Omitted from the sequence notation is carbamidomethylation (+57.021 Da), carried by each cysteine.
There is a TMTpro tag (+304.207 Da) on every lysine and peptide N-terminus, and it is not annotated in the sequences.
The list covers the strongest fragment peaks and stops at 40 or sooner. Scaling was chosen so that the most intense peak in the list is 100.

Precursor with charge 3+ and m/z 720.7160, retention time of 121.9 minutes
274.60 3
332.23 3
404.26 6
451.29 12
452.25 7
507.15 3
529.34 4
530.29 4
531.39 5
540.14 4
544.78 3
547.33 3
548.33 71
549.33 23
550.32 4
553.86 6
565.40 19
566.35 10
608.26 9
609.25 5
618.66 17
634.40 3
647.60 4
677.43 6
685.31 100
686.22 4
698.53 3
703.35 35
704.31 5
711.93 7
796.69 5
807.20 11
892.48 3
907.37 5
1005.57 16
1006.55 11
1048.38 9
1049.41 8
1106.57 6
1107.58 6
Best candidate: FIPDDITFDDEPK, confident, 99%
Modifications: only the fixed ones; Molecular formula: C87[13C]14H152N16[15N]4O31; Precursor error: -1.0 ppm; Intensity explained: 68%; Bonds covered: 9 of 12; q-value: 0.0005; Taxon: Homo sapiens; Precursor neutral mass: 2159.126 Da; Order not shown by the fragments: F1-I2, P3-D5
Fragment assignments: 451.29 y1, 531.39 y2-NH3, 544.78 b7-H2O 2+, 547.33 b2-H2O, 548.33 y2, 549.33 y2 M+1, 553.86 b7 2+, 565.40 b2, 618.66 b8-H2O 2+ or b8-NH3 2+, 634.40 a3, 677.43 y3, 685.31 b9 2+, 807.20 b11 2+, 892.48 b5, 907.37 y5, 1005.57 b6, 1006.55 b6 M+1, 1106.57 b7

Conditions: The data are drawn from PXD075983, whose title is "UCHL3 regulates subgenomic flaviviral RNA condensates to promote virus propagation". The sample was taken from Homo sapiens. The study asks which host proteins associate with Zika virus subgenomic flaviviral RNA (sfRNA) during infection. HEK293 cells expressing a BoxB-tagged sfRNA or a control RNA motif together with the BASU biotin ligase were infected with Zika virus or mock-infected, and biotinylated proteins were captured on streptavidin and quantified by isobaric-labelled LC-MS/MS. Conditions of this sample: strain: HEK293; material: streptavidin pulldown of cell lysate; extract: biotinylated proteins (BASU proximity labelling, streptavidin enrichment); mixed conditions: ZIKV sfRNA-BoxB or control RNA motif, Zika virus or mock infection. Digest: trypsin. MS instrument: Q Exactive HF | fragmentation: CID. The fragment scans are low resolution (about ±0.5 m/z).